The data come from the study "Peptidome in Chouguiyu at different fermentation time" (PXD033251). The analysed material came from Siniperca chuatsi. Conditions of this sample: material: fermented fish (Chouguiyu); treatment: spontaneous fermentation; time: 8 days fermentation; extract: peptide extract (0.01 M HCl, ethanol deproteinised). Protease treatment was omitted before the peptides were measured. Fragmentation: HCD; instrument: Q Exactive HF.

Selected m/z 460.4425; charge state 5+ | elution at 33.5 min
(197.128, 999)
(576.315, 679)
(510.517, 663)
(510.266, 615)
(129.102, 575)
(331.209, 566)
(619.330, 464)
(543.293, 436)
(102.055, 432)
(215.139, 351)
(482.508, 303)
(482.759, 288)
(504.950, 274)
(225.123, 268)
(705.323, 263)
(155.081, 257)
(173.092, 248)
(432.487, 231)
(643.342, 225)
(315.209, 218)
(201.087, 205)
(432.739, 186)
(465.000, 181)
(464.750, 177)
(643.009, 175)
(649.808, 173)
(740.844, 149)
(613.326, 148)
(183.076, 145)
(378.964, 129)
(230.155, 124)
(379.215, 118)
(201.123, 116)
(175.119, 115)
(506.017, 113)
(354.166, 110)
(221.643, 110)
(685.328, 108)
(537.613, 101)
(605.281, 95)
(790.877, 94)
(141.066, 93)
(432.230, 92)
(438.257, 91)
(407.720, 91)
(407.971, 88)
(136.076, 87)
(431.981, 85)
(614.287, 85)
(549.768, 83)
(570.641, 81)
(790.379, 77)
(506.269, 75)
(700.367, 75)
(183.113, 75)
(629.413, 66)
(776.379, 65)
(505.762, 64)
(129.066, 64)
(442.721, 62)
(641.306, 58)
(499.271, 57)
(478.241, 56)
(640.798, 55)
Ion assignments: 576.315: y16³⁺; 331.209: y3; 619.330: y17³⁺; 543.293: y15³⁺; 102.055: a1; 215.139: a2; 504.950: y14³⁺; 225.123: b2-H2O; 643.342: y18³⁺ iso1; 315.209: y6²⁺; 643.009: y18³⁺; 230.155: y4²⁺; 175.119: y1; 354.166: b3-H2O; 221.643: y4-NH3²⁺; 438.257: y12³⁺; 629.413: y6
Likeliest peptide: ELEAEVDAEQRRGADAVKGVR, 0.99
Modified residues: none; Calculated monoisotopic mass: 2297.1724 Da; Share of listed intensity explained: 36%; Backbone bonds with an ion: 10 of 20; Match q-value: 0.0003; Precursor neutral mass: 2297.176 Da; Order taken from the database: E1-E3, A8-E9, Q10-D15, A16-V17, G19-V20